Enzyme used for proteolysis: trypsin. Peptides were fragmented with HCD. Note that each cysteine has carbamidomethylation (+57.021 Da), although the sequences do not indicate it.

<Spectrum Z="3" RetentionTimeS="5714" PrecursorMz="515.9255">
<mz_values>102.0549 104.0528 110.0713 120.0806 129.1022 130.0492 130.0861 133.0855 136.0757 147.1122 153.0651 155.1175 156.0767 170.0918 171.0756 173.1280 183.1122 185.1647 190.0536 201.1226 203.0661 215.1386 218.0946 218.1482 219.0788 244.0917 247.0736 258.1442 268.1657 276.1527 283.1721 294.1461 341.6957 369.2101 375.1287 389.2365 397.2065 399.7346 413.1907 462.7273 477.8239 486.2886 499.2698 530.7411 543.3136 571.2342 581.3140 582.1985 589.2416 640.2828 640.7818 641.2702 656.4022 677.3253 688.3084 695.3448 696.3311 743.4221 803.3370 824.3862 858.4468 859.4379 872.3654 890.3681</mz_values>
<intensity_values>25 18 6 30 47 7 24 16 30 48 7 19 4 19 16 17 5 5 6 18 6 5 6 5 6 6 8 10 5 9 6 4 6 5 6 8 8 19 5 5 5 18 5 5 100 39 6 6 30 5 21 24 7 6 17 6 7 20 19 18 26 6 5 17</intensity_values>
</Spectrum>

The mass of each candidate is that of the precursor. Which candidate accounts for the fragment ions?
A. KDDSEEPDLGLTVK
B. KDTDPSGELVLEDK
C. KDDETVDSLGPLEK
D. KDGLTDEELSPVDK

The peptide is KDDETVDSLGPLEK (C).

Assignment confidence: 99%
Peak labels: 102.0549 = imm(E); 129.1022 = y1-H2O; 130.0861 = y1-NH3; 147.1122 = y1; 171.0756 = b3-H2O^2+; 173.1280 = int. TV-CO; 183.1122 = int. TV-H2O; 201.1226 = int. TV; 203.0661 = int. DS; 258.1442 = y2-H2O; 268.1657 = int. LGP; 276.1527 = y2; 389.2365 = y3; 397.2065 = int. GPLE; 486.2886 = y4; 530.7411 = b10^2+; 543.3136 = y5; 571.2342 = b5-H2O; 589.2416 = b5; 656.4022 = y6; 688.3084 = b6; 743.4221 = y7; 803.3370 = b7; 858.4468 = y8; 872.3654 = b8-H2O; 890.3681 = b8